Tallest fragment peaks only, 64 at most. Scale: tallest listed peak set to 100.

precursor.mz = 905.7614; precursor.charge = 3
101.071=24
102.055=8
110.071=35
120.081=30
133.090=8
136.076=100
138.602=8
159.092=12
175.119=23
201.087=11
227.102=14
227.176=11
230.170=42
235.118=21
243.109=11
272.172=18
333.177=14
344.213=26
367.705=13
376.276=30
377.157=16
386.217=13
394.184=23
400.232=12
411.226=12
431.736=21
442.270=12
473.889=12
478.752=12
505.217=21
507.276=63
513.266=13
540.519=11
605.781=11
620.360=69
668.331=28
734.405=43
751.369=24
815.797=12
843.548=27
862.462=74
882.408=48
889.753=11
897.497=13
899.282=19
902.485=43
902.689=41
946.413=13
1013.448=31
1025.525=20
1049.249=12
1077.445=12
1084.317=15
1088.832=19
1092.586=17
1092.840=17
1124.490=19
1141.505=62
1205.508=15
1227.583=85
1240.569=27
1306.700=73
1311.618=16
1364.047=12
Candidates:
1) (tmt)-NYINQYSDIAVQMMM(ox)HMQPR, probability 0.60
2) (tmt)-NYINQYSDIAVQMM(ox)MHMQPR, probability 0.30
Localization is not certain.
Source protein: Prosaposin (PSAP, A0ABI7YHN0)
Residues: 290-309
Peak annotations (best match):
ion	m/z
y1	175.12
y2	272.17
y3	400.23
y5	668.33
y7	946.41
y8	1077.45
y9	1205.51
b1	344.21
b2	507.28
b3	620.36
b4	734.41
b5	862.46
b6	1025.53
b8	1227.58
y6-CH4SO	751.37
y7-CH4SO	882.41
y8-CH4SO	1013.45
y9-CH4SO	1141.51
y10-CH4SO	1240.57
y11-CH4SO	1311.62
immonium Q	101.07
immonium H	110.07
immonium Y	136.08
whole tag	230.17

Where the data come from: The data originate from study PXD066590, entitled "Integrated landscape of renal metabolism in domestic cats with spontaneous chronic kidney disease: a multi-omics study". Species sampled: Felis catus. Peptides were generated by digestion with trypsin. For these measurements the instrument was Orbitrap Fusion Lumos.